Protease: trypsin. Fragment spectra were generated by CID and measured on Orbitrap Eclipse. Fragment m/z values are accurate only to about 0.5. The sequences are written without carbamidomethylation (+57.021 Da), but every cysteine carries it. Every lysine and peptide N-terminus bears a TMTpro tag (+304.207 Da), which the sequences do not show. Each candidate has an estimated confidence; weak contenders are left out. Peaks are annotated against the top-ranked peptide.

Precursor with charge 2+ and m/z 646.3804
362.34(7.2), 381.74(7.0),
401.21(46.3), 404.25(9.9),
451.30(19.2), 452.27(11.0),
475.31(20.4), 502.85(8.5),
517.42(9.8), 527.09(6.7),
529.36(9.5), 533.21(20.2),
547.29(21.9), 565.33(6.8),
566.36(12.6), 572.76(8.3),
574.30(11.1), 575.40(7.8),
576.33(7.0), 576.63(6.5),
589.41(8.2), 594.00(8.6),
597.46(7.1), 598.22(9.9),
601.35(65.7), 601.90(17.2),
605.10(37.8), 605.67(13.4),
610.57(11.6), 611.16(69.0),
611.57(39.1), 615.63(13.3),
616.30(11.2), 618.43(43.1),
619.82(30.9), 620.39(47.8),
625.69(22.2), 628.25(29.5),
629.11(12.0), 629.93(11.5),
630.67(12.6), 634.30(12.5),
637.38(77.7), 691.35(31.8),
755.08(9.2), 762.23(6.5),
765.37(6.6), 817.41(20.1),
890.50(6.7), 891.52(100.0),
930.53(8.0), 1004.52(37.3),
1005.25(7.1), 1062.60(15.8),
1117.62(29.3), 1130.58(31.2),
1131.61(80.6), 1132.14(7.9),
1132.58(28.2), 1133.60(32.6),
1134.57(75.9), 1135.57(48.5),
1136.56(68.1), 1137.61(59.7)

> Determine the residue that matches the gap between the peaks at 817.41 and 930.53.
Peak-to-peak difference 113.12; matches leucine or isoleucine (L/I), residue mass 113.08.

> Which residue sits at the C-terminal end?
Residue: arginine (R).

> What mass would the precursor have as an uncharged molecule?
Take the m/z, subtract 1.00728, multiply what remains by 2, and you get 1290.746 Da.

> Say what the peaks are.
[(362.34, "b1"), (401.21, "y3"), (475.31, "b2"), (601.35, "y5"), (637.38, "parent-H2O^2+"), (691.35, "b4"), (817.41, "y7"), (891.52, "b6"), (930.53, "y8"), (1004.52, "b7"), (1117.62, "b8")]

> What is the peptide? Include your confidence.
1. GISEAEIIR - near certain, 99%

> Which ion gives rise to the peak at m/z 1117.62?
It is b8 at m/z 1117.62: the first 8 residues (GISEAEII), charge 1+.

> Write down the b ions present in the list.
b1, b2, b4, b6, b7 and b8.